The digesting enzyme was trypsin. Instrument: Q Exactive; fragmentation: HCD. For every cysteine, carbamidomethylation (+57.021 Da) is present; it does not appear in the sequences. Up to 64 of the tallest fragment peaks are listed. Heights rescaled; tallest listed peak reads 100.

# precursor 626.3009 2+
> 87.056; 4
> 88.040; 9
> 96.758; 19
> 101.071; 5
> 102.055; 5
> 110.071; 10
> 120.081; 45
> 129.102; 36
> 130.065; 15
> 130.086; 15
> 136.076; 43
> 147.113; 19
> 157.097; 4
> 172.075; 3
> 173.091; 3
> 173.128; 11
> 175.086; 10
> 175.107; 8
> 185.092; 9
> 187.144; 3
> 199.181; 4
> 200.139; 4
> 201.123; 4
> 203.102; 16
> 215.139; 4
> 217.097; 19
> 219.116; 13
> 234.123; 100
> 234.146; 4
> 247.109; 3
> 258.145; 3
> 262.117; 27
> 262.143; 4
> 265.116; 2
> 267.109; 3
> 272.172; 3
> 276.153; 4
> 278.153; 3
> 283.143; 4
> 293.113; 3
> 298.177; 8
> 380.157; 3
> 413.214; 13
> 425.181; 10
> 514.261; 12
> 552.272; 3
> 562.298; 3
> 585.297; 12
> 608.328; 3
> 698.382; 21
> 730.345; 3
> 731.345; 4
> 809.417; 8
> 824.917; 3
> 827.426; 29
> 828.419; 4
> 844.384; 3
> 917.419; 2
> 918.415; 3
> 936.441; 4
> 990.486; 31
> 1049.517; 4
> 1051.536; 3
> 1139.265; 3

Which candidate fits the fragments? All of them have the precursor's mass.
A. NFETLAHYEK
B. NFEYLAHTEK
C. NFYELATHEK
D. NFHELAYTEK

NFYELATHEK, candidate C.

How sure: 99%
Peak identities: a1+ 87.056; immonium E 102.055; immonium H 110.071; immonium F 120.081; y1-H2O+ 129.102; y1-NH3+ 130.086; immonium Y 136.076; y1+ 147.113; internal AT 173.091; a2+ 234.123; y2-H2O+ 258.145; b2+ 262.117; internal YE-CO 265.116; internal HE 267.109; y2+ 276.153; internal YE 293.113; y3+ 413.214; b3+ 425.181; y4+ 514.261; y5+ 585.297; y6+ 698.382; y7-H2O+ 809.417; y7+ 827.426; y8+ 990.486